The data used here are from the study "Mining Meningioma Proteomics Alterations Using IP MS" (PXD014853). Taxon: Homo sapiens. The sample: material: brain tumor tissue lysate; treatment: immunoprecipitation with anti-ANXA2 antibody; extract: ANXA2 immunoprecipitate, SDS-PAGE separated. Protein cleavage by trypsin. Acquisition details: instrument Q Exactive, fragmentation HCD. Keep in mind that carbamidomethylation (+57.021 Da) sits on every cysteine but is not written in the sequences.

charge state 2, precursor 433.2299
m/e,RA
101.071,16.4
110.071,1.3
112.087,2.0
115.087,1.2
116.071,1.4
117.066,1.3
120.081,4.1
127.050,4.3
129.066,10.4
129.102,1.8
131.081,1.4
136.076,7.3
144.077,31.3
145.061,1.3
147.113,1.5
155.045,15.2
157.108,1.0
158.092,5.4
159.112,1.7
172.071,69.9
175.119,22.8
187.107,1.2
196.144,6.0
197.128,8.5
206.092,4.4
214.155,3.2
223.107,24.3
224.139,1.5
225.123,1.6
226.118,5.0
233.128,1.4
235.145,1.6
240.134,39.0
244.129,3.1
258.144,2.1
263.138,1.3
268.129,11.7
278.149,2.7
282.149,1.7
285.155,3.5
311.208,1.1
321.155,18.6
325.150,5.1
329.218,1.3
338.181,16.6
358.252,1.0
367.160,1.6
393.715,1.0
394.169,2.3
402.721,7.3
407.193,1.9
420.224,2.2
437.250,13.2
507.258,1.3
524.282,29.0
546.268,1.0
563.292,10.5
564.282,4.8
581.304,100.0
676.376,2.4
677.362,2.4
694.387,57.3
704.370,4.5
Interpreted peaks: y5 (581.30), b1 (172.07), y6 (694.39), int. IGS-H2O (240.13), a1 (144.08), y4 (524.28), y1 (175.12), y2-NH3 (321.16), y2 (338.18), imm(Q) (101.07), y3 (437.25), b2-NH3 (268.13), y5-H2O (563.29), imm(Y) (136.08), y1-NH3 (158.09), b3-NH3 (325.15), int. GSV-H2O (226.12), y5-NH3 (564.28), int. GS-H2O (127.05), b2 (285.16), int. GSV (244.13), y6-NH3 (677.36), y6-H2O (676.38), y3-NH3 (420.22), int. IGS (258.14), imm(R-NH3) (112.09), int. GSVY (407.19), int. SV-CO (159.11), y5-H2O 2+ (282.15), int. VY-CO (235.15), y4-NH3 (507.26), int. VY (263.14), int. GS (145.06), int. GS-CO (117.07), int. SV (187.11), y1-H2O (157.11)
Candidate sequences:
1. (+43.01)-QIGSVYR: 75%
Neutral mass: 864.445 Da